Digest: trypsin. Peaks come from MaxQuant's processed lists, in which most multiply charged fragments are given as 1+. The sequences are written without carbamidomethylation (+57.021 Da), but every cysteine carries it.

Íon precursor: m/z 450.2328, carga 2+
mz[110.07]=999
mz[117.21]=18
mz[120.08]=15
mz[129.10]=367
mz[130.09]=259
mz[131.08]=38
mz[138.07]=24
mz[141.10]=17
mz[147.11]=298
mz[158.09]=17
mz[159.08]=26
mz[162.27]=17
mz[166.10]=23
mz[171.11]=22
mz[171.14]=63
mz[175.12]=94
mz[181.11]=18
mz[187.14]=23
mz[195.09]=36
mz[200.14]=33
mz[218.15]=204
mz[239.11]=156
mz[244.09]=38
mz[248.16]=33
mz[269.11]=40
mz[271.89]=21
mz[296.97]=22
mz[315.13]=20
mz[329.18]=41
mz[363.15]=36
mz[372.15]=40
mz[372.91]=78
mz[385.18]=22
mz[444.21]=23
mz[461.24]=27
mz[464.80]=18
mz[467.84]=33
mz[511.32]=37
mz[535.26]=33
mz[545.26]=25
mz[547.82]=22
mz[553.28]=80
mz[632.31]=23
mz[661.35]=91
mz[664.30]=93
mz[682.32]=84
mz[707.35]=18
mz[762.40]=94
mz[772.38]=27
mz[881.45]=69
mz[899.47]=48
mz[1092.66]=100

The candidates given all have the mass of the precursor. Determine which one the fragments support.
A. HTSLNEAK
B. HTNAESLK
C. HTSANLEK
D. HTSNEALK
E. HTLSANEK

Candidate A, HTSLNEAK.

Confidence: 0.99
Peak labels: [(110.07, "Imm-H"), (129.10, "y1-H2O"), (130.09, "y1-NH3"), (147.11, "y1"), (200.14, "y2-H2O"), (218.15, "y2"), (239.11, "b2"), (244.09, "int(NE)"), (315.13, "int(NEA)"), (329.18, "y3-H2O"), (444.21, "y4-NH3"), (461.24, "y4"), (535.26, "b5-H2O"), (553.28, "b5"), (661.35, "y6"), (664.30, "b6-H2O"), (682.32, "b6"), (762.40, "y7")]